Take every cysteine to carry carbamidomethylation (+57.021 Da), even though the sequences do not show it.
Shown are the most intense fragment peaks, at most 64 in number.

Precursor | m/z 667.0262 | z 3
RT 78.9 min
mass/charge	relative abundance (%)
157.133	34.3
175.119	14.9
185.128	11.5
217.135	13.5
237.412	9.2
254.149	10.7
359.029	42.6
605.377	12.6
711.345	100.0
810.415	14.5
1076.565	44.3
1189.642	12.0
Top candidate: AILVHAINDEIVPFYER
Match confidence: very likely
Close rivals: none found
Calculated mass: 1998.0575 Da | Bonds covered: 6 of 16 | Neutral mass: 1998.057 Da
Assignments: 157.13: a2, 175.12: y1, 185.13: b2, 605.38: b6, 711.35: y5, 810.42: y6, 1076.57: b10

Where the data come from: The material is from Microbacterium sp. Sample details: strain: HG3. The protease here was trypsin. What were the spectra measured on? Q Exactive HF.